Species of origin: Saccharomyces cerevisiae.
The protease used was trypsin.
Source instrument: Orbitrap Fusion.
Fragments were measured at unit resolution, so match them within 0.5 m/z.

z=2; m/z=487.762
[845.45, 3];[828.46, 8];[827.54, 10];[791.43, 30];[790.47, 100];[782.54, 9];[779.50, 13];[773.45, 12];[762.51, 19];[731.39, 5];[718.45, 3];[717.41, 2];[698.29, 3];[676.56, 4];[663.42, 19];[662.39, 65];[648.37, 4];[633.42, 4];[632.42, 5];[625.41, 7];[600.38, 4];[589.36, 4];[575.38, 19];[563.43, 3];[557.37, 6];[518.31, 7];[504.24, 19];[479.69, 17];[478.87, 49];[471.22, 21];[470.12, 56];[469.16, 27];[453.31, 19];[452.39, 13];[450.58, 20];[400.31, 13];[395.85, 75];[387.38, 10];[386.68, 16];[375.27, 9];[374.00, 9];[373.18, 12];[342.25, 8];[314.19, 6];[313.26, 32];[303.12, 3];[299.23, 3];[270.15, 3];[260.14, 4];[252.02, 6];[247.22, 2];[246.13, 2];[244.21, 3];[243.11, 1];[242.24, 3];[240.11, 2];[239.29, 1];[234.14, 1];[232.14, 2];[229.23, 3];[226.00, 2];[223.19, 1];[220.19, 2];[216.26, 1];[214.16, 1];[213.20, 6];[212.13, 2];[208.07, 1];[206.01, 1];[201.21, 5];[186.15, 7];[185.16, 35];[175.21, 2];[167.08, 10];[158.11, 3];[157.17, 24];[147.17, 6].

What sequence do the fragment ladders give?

A neutral mass of 973.509 Da follows from the precursor at m/z 487.762 with charge 2+.

Series: y; read from: C-terminus; start: water plus a proton (19.018):
y1 147.17: +128.15 = K/Q
y2 260.14: +112.97 = L/I
y3 375.27: +115.13 = a gap consistent with D
y4 504.24: +128.97 = E
y5 575.38: +71.14 = A
y6 662.39: +87.01 = S
y7 790.47: +128.08 = K/Q
What remains between the final y ion and the whole peptide (MH+)? 184.05 = tentatively A + L/I, or P + S, order unknown

The b ladder begins at 1.007 (a proton) and is read from the N-terminus:
b2 185.16: +184.15 = tentatively A + L/I, or P + S, order unknown
b3 313.26: +128.10 = K/Q
b4 400.31: +87.05 = S
b6 600.38: +200.07 = tentatively A + E, or L/I + S, or T + V, order unknown
b8 828.46: +228.08 = tentatively D + L/I, or E + V, or M + P, or N + N, order unknown
Whole peptide (MH+, less water) minus the last b ion: 128.05 = K/Q

The steps fix (184.15 Da)(K/Q)SAE(115.13 Da)L(K/Q), where a mass stands for residues that they leave open. I and L are not distinguished.

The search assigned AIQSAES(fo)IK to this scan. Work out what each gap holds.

184.15 Da is AI, whose residues add up to 184.121.
115.13 Da is S(fo), whose residues add up to 115.027.
The peptide's calculated mass is 973.508 Da.

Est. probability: 0.90
Peak labels: 147.17 is y1 | 157.17 is a2 | 167.08 is b2-H2O | 185.16 is b2 | 242.24 is y2-H2O | 260.14 is y2 | 313.26 is b3 | 375.27 is y3 | 395.85 is y7^2 | 400.31 is b4 | 452.39 is y8^2 | 453.31 is b5-H2O | 478.87 is parent-H2O^2 | 504.24 is y4 | 557.37 is y5-H2O | 575.38 is y5 | 600.38 is b6 | 662.39 is y6 | 663.42 is y6 isotope | 698.29 is b7-NH3 | 773.45 is y7-NH3 | 790.47 is y7 | 791.43 is y7 isotope | 828.46 is b8